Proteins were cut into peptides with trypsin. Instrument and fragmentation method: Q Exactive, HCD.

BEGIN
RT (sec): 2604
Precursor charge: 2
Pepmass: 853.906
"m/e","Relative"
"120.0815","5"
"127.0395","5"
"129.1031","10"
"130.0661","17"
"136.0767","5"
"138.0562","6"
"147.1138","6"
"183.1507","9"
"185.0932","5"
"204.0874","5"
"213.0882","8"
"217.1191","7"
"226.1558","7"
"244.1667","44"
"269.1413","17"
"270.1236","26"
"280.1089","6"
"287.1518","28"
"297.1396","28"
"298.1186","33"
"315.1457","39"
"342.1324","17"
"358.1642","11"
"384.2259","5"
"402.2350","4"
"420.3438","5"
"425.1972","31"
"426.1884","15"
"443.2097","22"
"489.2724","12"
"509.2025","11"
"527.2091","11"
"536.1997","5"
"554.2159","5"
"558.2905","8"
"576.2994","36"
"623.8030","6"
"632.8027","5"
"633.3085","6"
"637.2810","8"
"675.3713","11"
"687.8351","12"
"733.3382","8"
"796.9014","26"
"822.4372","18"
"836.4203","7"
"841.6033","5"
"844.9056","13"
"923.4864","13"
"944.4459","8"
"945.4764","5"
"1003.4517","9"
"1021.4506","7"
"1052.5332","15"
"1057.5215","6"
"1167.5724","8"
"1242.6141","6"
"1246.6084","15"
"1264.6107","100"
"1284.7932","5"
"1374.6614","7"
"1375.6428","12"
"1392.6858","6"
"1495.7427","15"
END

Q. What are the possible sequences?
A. QWQPDETFVSSGTPK (99%)

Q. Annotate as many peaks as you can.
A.
ion	m/z
imm(F)	120.0815
y(1)-H2O+	129.1031
y(1)+	147.1138
int PD-CO	185.0932
int PD	213.0882
y(2)-H2O+	226.1558
y(2)+	244.1667
a(2)+	287.1518
b(2)-H2O+	297.1396
b(2)-NH3+	298.1186
b(2)+	315.1457
int PDE	342.1324
y(4)-H2O+	384.2259
y(4)+	402.2350
b(3)-H2O+	425.1972
b(3)+	443.2097
y(5)+	489.2724
y(6)-H2O+	558.2905
y(6)+	576.2994
y(12)-H2O++	623.8030
y(12)++	632.8027
y(12)++ iso1	633.3085
b(5)-H2O+	637.2810
y(7)+	675.3713
y(13)-H2O++	687.8351
y(8)+	822.4372
precursor-H2O++	844.9056
y(9)+	923.4864
y(10)+	1052.5332
y(11)+	1167.5724
y(12)-H2O+	1246.6084
y(12)+	1264.6107
y(13)-H2O+	1374.6614
y(13)-NH3+	1375.6428
y(13)+	1392.6858